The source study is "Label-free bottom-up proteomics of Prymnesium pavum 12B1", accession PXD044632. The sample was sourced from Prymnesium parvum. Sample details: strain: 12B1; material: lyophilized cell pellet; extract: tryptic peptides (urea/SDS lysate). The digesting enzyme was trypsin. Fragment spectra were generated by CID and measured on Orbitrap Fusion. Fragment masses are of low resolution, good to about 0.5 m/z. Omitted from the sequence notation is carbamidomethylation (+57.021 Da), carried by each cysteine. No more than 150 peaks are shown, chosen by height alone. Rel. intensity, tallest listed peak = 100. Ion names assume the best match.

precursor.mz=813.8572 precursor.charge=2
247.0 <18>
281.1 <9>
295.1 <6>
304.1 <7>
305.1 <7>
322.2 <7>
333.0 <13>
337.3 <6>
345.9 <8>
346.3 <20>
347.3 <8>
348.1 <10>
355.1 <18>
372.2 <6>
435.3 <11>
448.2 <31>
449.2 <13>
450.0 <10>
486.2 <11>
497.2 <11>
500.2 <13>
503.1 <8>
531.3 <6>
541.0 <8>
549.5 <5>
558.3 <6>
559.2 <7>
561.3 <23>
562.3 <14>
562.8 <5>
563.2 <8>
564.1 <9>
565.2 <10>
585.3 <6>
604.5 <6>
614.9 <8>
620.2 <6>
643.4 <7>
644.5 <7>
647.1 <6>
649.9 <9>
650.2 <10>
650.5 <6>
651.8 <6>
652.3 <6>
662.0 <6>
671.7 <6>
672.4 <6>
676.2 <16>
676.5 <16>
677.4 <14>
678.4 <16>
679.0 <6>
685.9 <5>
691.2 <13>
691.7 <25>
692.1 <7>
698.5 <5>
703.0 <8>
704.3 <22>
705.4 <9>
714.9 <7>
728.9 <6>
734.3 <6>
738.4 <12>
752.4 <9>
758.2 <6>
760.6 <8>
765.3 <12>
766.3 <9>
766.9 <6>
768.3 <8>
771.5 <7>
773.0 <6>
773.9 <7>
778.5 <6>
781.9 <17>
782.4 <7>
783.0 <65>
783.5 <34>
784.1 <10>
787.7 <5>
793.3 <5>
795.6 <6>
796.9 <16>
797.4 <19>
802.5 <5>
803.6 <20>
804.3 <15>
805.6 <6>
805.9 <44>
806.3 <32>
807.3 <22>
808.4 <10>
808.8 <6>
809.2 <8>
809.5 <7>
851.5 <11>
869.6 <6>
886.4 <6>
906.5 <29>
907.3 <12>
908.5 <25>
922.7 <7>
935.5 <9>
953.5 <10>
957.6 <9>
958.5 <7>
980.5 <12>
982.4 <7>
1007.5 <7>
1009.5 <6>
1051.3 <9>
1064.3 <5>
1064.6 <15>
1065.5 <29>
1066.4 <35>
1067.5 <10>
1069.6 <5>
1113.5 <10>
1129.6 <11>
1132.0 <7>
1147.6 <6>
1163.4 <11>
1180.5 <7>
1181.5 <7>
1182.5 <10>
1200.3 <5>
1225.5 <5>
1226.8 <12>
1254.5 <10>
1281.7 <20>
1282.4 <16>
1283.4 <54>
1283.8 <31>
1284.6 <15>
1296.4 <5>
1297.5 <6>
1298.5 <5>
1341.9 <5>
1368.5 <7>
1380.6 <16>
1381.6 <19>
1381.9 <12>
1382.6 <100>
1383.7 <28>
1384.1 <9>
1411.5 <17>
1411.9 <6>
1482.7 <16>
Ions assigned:
| m/z | ion |
|---|---|
| 1066.4 | b10 |
| 448.2 | y4 |
| 906.5 | y8 |
| 561.3 | y5 |
| 346.3 | b3 |
| 1281.7 | y12 |
| 1381.6 | a13 |
| 247.0 | b2 |
| 676.2 | y6 |
| 1380.6 | y13 |
| 1064.6 | y10 |
| 449.2 | y4 iso1 |
| 907.3 | y8 iso1 |
| 1067.5 | b10 iso1 |
| 1007.5 | y9 |
| 620.2 | b6 |
Peptide: VM[+15.9949]VGCGTVMDIDDAK (fairly high)
Formula: C65H111N17O25S3
Matched intensity: 16%
Bonds covered: 8 of 14
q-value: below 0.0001
Taxon: Prymnesium parvum
Observed mass: 1625.700 Da
Order not shown by the fragments: V1-M2, G4-C5, V8-M9, D12-K15